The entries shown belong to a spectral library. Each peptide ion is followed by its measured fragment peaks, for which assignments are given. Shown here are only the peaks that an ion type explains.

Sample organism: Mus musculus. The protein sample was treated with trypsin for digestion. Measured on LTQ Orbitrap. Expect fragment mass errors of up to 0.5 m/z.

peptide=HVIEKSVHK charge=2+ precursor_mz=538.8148
(237.2, 0.19) b2
(332.4, 0.06) b3-H2O
(350.3, 0.03) b3
(452.4, 0.02) y4-H2O
(465.8, 0.10) b8²⁺
(470.4, 0.10) y4 or y8²⁺
(479.4, 0.02) b4
(530.1, 1.00) precursor-H2O²⁺
(694.5, 0.03) b6
(727.4, 0.04) y6
(728.6, 0.02) y6 iso1
(793.6, 0.03) b7
(822.5, 0.09) y7-H2O
(840.6, 0.34) y7
(841.5, 0.15) y7 iso1
(921.7, 0.02) y8-H2O
Match probability: 99%

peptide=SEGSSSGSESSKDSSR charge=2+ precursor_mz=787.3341
(349.3, 0.22) y3
(464.2, 0.21) y4
(465.4, 0.06) y4 iso1
(607.7, 0.17) y12²⁺
(670.5, 0.14) y14-H2O²⁺
(679.5, 1.00) y6 or y14²⁺
(778.3, 0.82) precursor-H2O²⁺
(895.6, 0.17) y8 or b10
(982.5, 0.12) b11 or y9
(1021.6, 0.05) y10-H2O
(1039.4, 0.44) y10
(1093.6, 0.05) b12-NH3
(1126.4, 0.23) y11
(1127.4, 0.03) y11 iso1
(1213.5, 0.15) y12
(1214.3, 0.05) y12 iso1
(1225.7, 0.19) b13
(1226.8, 0.18) b13 iso1
Match probability: 99%